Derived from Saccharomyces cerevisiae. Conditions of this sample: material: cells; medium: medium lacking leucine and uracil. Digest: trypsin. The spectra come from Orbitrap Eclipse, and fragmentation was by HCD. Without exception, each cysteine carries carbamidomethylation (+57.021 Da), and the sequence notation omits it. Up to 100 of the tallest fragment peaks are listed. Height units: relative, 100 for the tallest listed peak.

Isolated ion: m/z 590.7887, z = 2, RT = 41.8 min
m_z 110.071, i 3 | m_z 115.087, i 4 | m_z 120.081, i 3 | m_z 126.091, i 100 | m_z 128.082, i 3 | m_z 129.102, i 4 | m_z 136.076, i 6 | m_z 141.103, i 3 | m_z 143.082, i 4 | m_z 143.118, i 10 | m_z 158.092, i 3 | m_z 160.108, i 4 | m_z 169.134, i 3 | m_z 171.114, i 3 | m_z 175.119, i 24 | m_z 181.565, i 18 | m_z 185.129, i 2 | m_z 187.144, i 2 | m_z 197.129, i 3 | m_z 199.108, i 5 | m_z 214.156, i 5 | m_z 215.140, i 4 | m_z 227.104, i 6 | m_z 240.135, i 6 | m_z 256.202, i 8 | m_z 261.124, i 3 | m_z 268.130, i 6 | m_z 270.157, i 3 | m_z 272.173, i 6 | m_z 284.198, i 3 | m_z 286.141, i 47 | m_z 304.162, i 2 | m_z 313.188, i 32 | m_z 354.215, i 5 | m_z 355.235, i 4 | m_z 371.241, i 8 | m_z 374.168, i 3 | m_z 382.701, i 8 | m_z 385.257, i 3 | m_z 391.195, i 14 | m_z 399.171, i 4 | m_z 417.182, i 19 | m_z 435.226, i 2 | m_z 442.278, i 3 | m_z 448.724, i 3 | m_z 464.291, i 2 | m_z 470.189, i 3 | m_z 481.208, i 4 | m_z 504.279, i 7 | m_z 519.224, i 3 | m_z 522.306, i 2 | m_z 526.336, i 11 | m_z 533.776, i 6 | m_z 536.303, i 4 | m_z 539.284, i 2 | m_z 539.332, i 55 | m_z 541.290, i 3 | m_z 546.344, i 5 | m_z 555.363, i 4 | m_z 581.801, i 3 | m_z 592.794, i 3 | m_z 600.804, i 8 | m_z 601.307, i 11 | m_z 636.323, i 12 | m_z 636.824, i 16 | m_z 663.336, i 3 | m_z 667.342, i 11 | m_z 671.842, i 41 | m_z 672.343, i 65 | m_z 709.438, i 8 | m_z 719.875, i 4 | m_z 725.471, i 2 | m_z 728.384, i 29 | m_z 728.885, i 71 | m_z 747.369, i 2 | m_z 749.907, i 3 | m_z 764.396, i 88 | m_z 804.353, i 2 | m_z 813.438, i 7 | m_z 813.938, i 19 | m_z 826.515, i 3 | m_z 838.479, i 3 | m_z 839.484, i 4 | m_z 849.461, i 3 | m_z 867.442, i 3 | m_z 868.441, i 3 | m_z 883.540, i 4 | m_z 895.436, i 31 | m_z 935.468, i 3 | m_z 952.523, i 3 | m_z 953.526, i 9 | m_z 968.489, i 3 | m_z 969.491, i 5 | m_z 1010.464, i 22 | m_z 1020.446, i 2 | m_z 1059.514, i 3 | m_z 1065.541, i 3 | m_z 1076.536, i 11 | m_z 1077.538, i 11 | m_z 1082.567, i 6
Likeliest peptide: K[Acetyl]DMPYISER (99%)
Elemental formula: C51H81N13O17S
Calculated mass: 1179.5594 Da
Error: +2.9 ppm
Intensity explained: 38%
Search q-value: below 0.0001
From protein: Protein SOF1 (SOF1, P33750)
Precursor neutral mass: 1179.563 Da
Residues the ladder does not order: none
Peaks accounted for: imm. K(ac)-NH3 at 126.091; imm. Y at 136.076; a(1) at 143.118; y(1)-NH3 at 158.092; y(1) at 175.119; b(2)-H2O at 268.130; b(2) at 286.141; y(2) at 304.162; y(3)-NH3 at 374.168; y(6)^2 at 382.701; y(3) at 391.195; b(3)-H2O at 399.171; b(3) at 417.182; y(4) at 504.279; y(5) at 667.342; y(6)-NH3 at 747.369; y(6) at 764.396; y(7) at 895.436; y(8) at 1010.464